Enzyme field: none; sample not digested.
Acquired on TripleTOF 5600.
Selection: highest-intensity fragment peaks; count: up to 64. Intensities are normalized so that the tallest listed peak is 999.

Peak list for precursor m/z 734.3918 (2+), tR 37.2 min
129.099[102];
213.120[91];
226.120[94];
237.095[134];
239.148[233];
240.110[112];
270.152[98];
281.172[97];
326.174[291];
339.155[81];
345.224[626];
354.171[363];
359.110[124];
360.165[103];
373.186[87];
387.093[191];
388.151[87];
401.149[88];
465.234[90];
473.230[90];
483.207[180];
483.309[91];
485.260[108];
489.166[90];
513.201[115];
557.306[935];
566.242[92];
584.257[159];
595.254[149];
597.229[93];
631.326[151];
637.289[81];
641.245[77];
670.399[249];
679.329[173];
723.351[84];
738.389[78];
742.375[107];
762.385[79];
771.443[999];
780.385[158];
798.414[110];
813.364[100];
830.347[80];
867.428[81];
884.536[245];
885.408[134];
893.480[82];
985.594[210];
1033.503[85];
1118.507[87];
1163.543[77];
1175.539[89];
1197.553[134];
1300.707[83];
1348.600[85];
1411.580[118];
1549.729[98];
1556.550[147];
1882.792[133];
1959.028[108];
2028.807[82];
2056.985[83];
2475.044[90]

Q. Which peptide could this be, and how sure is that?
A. (-17.03)-QELETITIPDLRG (confident, 99%)

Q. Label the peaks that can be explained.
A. a3 = 326.174; y3 = 345.224; b3 = 354.171; internal ELET = 473.230; b4 = 483.207; y5 = 557.306; b5-H2O = 566.242; b5 = 584.257; y6 = 670.399; b6-H2O = 679.329; y7 = 771.443; b7-H2O = 780.385; b7 = 798.414; y8 = 884.536; b8-H2O = 893.480; y9 = 985.594

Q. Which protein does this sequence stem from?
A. Phospholipid transfer protein (PLTP, P55058), residues 44 to 56.

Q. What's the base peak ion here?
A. The identity of the m/z 771.443 peak is y7: the last 7 residues (TIPDLRG), charge 1+.

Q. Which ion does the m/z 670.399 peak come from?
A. For m/z 670.399, the assignment is y6: the last 6 residues (IPDLRG), charge 1+.